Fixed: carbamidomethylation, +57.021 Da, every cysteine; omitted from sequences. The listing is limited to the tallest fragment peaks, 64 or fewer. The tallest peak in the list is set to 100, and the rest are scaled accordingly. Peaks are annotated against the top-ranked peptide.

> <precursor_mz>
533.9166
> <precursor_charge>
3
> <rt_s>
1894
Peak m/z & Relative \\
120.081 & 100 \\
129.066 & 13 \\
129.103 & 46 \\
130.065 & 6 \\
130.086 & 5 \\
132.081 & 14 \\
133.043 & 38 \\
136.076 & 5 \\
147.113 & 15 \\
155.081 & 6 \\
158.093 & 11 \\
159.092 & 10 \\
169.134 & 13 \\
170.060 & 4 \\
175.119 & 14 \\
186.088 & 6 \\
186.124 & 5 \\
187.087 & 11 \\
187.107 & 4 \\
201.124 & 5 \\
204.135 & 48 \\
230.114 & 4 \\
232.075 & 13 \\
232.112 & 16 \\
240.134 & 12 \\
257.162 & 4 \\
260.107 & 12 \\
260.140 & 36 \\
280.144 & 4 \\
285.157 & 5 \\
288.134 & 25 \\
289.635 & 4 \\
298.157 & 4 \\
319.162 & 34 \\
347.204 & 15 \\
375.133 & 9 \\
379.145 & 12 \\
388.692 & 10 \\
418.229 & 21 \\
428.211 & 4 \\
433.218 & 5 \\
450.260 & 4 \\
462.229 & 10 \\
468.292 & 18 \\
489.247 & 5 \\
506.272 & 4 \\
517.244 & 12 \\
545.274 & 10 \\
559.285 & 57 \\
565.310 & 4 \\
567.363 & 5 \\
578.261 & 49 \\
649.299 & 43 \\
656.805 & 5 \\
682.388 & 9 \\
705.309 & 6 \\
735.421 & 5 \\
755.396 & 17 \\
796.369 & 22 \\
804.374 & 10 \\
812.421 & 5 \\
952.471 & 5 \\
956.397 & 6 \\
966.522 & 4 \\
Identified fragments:
120.081  imm F
129.103  y1-H2O
130.086  y1-NH3
133.043  imm C(cam)
147.113  y1
159.092  imm W
186.124  y2-H2O
187.107  y2-NH3
204.135  y2
232.075  int. AC
232.112  int. VC-CO
260.107  int. VC
260.140  a2
288.134  b2
289.635  y5²⁺
319.162  y3
375.133  int. CVD
379.145  int. CFA
418.229  y4
517.244  int. KEVC
545.274  b4
578.261  y5
649.299  y6
656.805  y11²⁺
796.369  y7
804.374  b6
956.397  y8
Proposed peptide: TWKEVCFACVDGK [near certain]
Modifications: only the fixed ones
Error: +3.6 ppm
Cleavages seen: 10 of 12
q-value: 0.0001
Neutral mass: 1598.728 Da
Stretches of unproven order: T1-W2, K3-E4

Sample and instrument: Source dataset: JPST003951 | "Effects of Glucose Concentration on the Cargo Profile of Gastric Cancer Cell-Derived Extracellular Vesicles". Sample organism: Mus musculus. EVs isolated from conditioned media of GAN-KP cells; proteins analysed by LC-MS/MS on a Q Exactive and searched against SwissProt Mus musculus. Recorded for this sample: strain: GAN-KP gastric cancer cells; material: extracellular vesicles from conditioned medium. Digestion: trypsin. Acquisition was done on Q Exactive.